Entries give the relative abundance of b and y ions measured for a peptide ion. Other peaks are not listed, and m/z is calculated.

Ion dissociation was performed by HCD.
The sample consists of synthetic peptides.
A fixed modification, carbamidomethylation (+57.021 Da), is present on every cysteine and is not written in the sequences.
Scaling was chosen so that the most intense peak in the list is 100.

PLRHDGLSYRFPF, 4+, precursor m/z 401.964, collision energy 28
166.086; 2 "y1"
252.656; 1 "b4^2"
263.139; 7 "y2"
310.169; 6 "b5^2"
338.680; 7 "b6^2"
395.222; 7 "b7^2"
399.216; 100 "b10^3"
438.738; 3 "b8^2"
448.239; 33 "b11^3"
504.304; 1 "b4"
566.309; 3 "y4"
598.320; 8 "b10^2"
671.854; 2 "b11^2"
676.353; 1 "b6"

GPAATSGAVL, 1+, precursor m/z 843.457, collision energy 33
155.081; 18 "b2"
226.119; 100 "b3"
297.156; 67 "b4"
398.203; 69 "b5"
485.235; 26 "b6"
613.294; 62 "b8"
712.362; 28 "b9"

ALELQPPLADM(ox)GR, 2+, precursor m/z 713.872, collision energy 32
185.128; 28 "b2"
314.171; 39 "b3"
379.176; 6 "y3"
388.192; 6 "y7^2"
427.255; 11 "b4"
436.718; 27 "y8^2"
494.203; 2 "y4"
555.314; 3 "b5"
565.240; 3 "y5"
678.324; 1 "y6"
775.377; 10 "y7"
872.429; 100 "y8"
1000.488; 7 "y9"
1113.572; 4 "y10"

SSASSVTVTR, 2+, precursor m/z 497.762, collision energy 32
175.071; 31 "b2"
175.119; 17 "y1"
246.108; 12 "b3"
276.167; 10 "y2"
288.179; 1 "y5^2"
333.140; 6 "b4"
375.235; 13 "y3"
420.173; 2 "b5"
476.283; 73 "y4"
575.351; 64 "y5"
662.383; 94 "y6"
749.415; 100 "y7"
820.452; 63 "y8"
907.484; 4 "y9"

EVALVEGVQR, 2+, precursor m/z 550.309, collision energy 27
175.119; 4 "y1"
229.118; 25 "b2"
300.155; 29 "b3"
303.178; 6 "y2"
344.193; 4 "y6^2"
400.735; 4 "y7^2"
402.246; 3 "y3"
413.239; 16 "b4"
436.253; 3 "y8^2"
459.267; 39 "y4"
512.308; 4 "b5"
588.310; 95 "y5"
641.350; 1 "b6"
687.378; 100 "y6"
800.462; 36 "y7"
871.500; 72 "y8"

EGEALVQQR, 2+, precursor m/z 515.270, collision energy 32
175.119; 11 "y1"
187.071; 10 "b2"
265.656; 2 "y4^2"
303.178; 14 "y2"
316.114; 9 "b3"
322.198; 2 "y5^2"
387.151; 4 "b4"
431.236; 57 "y3"
500.235; 3 "b5"
530.305; 100 "y4"
643.389; 51 "y5"
714.426; 38 "y6"
843.468; 7 "y7"
900.490; 4 "y8"

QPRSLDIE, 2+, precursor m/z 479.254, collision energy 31
148.060; 72 "y1"
261.145; 12 "y2"
405.727; 4 "b7^2"
582.336; 7 "b5"
697.363; 100 "b6"
810.447; 15 "b7"
829.441; 7 "y7"

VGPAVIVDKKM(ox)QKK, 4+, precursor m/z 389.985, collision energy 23
147.113; 3 "y1"
157.097; 15 "b2"
254.150; 2 "b3"
269.502; 3 "y6^3"
325.187; 20 "b4"
339.702; 1 "y5^2"
340.867; 6 "y8^3"
378.562; 8 "y9^3"
403.749; 18 "y6^2"
424.255; 23 "b5"
435.264; 3 "y11^3"
461.263; 25 "y7^2"
467.615; 100 "y12^3"
486.622; 77 "y13^3"
510.797; 68 "y8^2"
537.340; 5 "b6"
550.302; 1 "y4"
567.339; 50 "y9^2"
616.873; 24 "y10^2"
652.392; 35 "y11^2"
678.397; 2 "y5"

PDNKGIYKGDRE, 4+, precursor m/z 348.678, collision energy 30
148.060; 1 "y1"
213.087; 24 "b2"
302.656; 11 "y5^2"
304.162; 16 "y2"
313.169; 2 "b6^2"
327.130; 8 "b3"
384.188; 19 "y6^2"
393.875; 3 "y10^3"
419.188; 9 "y3"
432.218; 6 "y11^3"
440.730; 3 "y7^2"
455.225; 2 "b4"
469.241; 22 "y8^2"
476.210; 100 "y4"
512.246; 5 "b5"
533.288; 9 "y9^2"
604.305; 30 "y5"
625.330; 3 "b6"
767.368; 15 "y6"
880.452; 2 "y7"
937.474; 2 "y8"

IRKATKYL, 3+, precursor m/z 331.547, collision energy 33
132.102; 85 "y1"
235.166; 28 "b4^2"
270.192; 83 "b2"
295.165; 40 "y2"
349.737; 82 "b6^2"
398.287; 100 "b3"
423.260; 48 "y3"
431.269; 40 "b7^2"
440.274; 30 "y7^2"
469.325; 45 "b4"
570.372; 90 "b5"
698.467; 80 "b6"

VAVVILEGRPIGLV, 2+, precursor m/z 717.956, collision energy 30
118.086; 7 "y1"
171.113; 40 "b2"
270.181; 84 "b3"
288.192; 6 "y3"
369.250; 41 "b4"
477.293; 3 "y9^2"
482.334; 20 "b5"
498.329; 14 "y5"
595.418; 6 "b6"
654.430; 6 "y6"
711.451; 61 "y7"
840.494; 71 "y8"
937.583; 25 "b9"
953.578; 100 "y9"
1066.662; 81 "y10"
1147.720; 8 "b11"
1165.730; 34 "y11"
1204.741; 10 "b12"
1264.799; 5 "y12"

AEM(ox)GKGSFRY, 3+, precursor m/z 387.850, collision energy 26
182.081; 2 "y1"
201.087; 15 "b2"
286.645; 1 "y4^2"
338.182; 1 "y2"
348.122; 1 "b3"
379.203; 5 "y6^2"
407.714; 18 "y7^2"
481.232; 100 "y8^2"
485.251; 7 "y3"
545.753; 49 "y9^2"
572.283; 5 "y4"
629.304; 28 "y5"
757.399; 2 "y6"
814.421; 7 "y7"

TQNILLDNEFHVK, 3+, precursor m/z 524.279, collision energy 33
147.113; 21 "y1"
230.114; 100 "b2"
246.181; 21 "y2"
265.658; 3 "y4^2"
344.156; 51 "b3"
383.240; 33 "y3"
387.201; 10 "y6^2"
444.714; 11 "y7^2"
457.241; 52 "b4"
501.256; 17 "y8^2"
530.309; 36 "y4"
557.798; 18 "y9^2"
570.325; 19 "b5"
614.340; 4 "y10^2"
659.351; 16 "y5"
671.362; 5 "y11^2"
683.409; 2 "b6"
773.394; 28 "y6"
888.421; 53 "y7"
1001.505; 37 "y8"
1114.589; 27 "y9"

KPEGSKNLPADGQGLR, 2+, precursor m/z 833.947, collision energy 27
175.119; 9 "y1"
226.155; 12 "b2"
355.198; 6 "b3"
499.251; 9 "b5"
530.305; 79 "y5"
627.346; 12 "b6"
656.852; 9 "y13^2"
721.373; 21 "y14^2"
769.900; 100 "y15^2"
813.421; 59 "y8"
854.473; 26 "b8"
926.505; 15 "y9"
1040.548; 29 "y10"
1137.590; 38 "b11"
1168.643; 6 "y11"
1255.675; 6 "y12"
1312.697; 18 "y13"
1441.739; 12 "y14"
1538.792; 6 "y15"